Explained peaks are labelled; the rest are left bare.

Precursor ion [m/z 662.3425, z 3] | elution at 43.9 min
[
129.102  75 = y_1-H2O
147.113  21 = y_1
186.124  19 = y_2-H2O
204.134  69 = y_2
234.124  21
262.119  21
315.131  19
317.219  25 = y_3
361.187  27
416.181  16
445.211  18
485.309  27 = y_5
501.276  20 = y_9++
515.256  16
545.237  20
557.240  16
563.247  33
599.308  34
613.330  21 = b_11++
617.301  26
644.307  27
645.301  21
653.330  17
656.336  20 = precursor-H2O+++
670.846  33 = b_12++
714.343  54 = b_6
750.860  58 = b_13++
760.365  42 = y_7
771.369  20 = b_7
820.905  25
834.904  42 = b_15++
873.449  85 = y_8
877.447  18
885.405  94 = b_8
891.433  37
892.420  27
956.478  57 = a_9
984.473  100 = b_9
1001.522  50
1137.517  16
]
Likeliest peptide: VIRDDN[Deamidated]GNVKLDC[Carbamidomethyl]PAIGK, 98%
Molecular formula: C83H141N25O29S; Calculated mass: 1984.0048 Da; Error: +0.5 ppm; Cleavages seen: 11 of 17; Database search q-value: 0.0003

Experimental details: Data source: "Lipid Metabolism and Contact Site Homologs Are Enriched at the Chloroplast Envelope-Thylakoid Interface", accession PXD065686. The sample originates from Lathyrus oleraceus. The peptides result from digestion with trypsin. The mass spectrometer was Orbitrap Eclipse.